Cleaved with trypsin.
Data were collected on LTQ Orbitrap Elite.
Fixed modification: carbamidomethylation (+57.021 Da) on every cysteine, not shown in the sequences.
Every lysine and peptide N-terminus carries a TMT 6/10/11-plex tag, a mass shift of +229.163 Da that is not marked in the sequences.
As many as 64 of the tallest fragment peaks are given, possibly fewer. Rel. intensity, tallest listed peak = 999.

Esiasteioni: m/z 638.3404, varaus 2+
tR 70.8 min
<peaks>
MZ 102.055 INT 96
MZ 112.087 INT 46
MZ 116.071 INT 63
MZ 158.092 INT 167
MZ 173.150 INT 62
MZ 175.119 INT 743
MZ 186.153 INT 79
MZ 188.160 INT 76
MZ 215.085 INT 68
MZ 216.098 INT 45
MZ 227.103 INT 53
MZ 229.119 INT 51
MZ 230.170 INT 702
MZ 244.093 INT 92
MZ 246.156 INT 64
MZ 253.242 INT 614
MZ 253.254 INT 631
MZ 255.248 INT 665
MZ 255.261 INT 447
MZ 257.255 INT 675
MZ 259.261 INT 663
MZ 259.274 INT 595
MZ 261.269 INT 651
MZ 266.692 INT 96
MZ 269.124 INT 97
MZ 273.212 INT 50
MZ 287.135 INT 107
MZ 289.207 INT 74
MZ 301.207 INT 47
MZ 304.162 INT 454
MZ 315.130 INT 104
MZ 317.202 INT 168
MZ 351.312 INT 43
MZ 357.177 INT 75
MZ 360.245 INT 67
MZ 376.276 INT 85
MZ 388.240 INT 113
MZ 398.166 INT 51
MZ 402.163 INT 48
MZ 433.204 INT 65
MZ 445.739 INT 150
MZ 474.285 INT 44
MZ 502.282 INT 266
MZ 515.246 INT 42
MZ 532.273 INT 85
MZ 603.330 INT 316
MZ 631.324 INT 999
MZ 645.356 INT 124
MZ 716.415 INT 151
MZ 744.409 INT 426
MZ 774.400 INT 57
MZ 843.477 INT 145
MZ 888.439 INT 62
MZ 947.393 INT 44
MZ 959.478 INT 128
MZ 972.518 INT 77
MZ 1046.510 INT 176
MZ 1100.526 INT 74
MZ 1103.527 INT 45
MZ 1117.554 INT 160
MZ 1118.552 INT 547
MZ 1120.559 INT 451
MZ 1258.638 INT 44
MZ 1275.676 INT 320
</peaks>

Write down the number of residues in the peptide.
Peptide length = 9 residues.

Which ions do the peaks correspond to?
immonium E: 102.055
immonium R-NH3: 112.087
y1-NH3: 158.092
y1: 175.119
cleaved tag: 230.170
y2-NH3: 287.135
a1: 289.207
y2: 304.162
ANE internal: 315.130
b1: 317.202
NEI internal: 357.177
a2: 360.245
b2: 388.240
y3: 433.204
a3: 474.285
b3: 502.282
y4-NH3: 515.246
y4: 532.273
a4: 603.330
b4: 631.324
y5: 645.356
a5: 716.415
b5: 744.409
y6: 774.400
b6: 843.477
y7: 888.439
y8: 959.478
b7: 972.518
precursor: 1275.676

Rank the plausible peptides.
SANEIVEER
Chance of being right: 0.99
Alternative assignments: -